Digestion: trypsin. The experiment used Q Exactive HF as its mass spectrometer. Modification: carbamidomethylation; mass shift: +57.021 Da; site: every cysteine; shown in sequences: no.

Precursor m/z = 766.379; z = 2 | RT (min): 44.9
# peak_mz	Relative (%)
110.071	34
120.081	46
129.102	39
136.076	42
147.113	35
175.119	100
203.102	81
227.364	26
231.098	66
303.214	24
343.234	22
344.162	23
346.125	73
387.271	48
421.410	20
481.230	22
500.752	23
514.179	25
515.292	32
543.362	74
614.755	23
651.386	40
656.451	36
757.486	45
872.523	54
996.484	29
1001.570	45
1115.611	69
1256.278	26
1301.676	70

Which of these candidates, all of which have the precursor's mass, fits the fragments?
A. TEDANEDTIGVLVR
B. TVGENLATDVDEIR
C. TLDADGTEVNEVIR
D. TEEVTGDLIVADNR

A, namely TEDANEDTIGVLVR. Matched b and y ions by option: 11 for A, 1 for B, 2 for C and 3 for D.

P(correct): 0.90
Annotation: 175.119 is y1+; 203.102 is a2+; 231.098 is b2+; 346.125 is b3+; 387.271 is y3+; 514.179 is b5-NH3+; 543.362 is y5+; 656.451 is y6+; 757.486 is y7+; 872.523 is y8+; 1001.570 is y9+; 1115.611 is y10+; 1301.676 is y12+